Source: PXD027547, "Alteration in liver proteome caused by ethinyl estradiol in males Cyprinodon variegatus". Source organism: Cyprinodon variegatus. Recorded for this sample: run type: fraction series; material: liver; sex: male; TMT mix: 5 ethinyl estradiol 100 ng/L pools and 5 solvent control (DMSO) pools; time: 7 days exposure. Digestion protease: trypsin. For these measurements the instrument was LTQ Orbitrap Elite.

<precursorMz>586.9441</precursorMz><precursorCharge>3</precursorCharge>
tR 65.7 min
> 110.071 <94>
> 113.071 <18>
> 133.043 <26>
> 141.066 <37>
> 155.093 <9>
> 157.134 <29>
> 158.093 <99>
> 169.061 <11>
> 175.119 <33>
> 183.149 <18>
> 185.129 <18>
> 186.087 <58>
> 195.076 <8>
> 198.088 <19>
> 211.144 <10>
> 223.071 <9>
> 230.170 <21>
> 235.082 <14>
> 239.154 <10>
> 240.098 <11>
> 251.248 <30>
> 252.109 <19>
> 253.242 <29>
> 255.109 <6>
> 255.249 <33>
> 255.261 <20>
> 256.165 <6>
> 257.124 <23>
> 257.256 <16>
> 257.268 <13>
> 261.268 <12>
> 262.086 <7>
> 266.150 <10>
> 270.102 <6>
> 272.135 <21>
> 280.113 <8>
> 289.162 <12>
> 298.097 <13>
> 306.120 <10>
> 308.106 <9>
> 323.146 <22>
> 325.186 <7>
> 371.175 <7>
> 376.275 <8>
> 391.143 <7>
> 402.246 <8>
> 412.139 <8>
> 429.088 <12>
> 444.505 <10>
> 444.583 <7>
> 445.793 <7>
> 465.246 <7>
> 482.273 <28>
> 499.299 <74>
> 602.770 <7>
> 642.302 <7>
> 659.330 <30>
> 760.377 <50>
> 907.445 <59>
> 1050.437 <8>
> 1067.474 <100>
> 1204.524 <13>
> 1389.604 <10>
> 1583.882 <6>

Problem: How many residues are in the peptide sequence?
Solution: It has 15 residues.

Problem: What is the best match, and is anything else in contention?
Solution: NAAIANHC(cam)FTC(cam)PINR (99%)

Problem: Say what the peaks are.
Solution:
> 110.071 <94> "H immonium"
> 113.071 <18> "?"
> 133.043 <26> "C(cam) immonium"
> 141.066 <37> "?"
> 155.093 <9> "?"
> 157.134 <29> "int(AI-28)"
> 158.093 <99> "a2"
> 169.061 <11> "b2-17"
> 175.119 <33> "y1"
> 183.149 <18> "int(PI-28)"
> 185.129 <18> "int(AI)"
> 186.087 <58> "b2"
> 195.076 <8> "?"
> 198.088 <19> "?"
> 211.144 <10> "int(PI)"
> 223.071 <9> "?"
> 230.170 <21> "?"
> 235.082 <14> "?"
> 239.154 <10> "?"
> 240.098 <11> "b3-17"
> 251.248 <30> "?"
> 252.109 <19> "int(NH)"
> 253.242 <29> "?"
> 255.109 <6> "?"
> 255.249 <33> "?"
> 255.261 <20> "?"
> 256.165 <6> "int(AAI)"
> 257.124 <23> "b3"
> 257.256 <16> "?"
> 257.268 <13> "?"
> 261.268 <12> "?"
> 262.086 <7> "int(TC(cam))"
> 266.150 <10> "?"
> 270.102 <6> "int(HC(cam)-28)"
> 272.135 <21> "y2-17"
> 280.113 <8> "int(C(cam)F-28)"
> 289.162 <12> "y2"
> 298.097 <13> "int(HC(cam))"
> 306.120 <10> "?"
> 308.106 <9> "int(C(cam)F)"
> 323.146 <22> "int(ANH)"
> 325.186 <7> "int(PIN)"
> 371.175 <7> "int(C(cam)PI)"
> 376.275 <8> "?"
> 391.143 <7> "?"
> 402.246 <8> "y3"
> 412.139 <8> "int(NHC(cam))"
> 429.088 <12> "?"
> 444.505 <10> "?"
> 444.583 <7> "?"
> 445.793 <7> "?"
> 465.246 <7> "?"
> 482.273 <28> "y4-17"
> 499.299 <74> "y4"
> 602.770 <7> "y9^2+"
> 642.302 <7> "y5-17"
> 659.330 <30> "y5"
> 760.377 <50> "y6"
> 907.445 <59> "y7"
> 1050.437 <8> "?"
> 1067.474 <100> "y8"
> 1204.524 <13> "y9"
> 1389.604 <10> "y11"
> 1583.882 <6> "?"

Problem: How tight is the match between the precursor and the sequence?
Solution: Expected m/z 586.9436; deviation +0.8 ppm.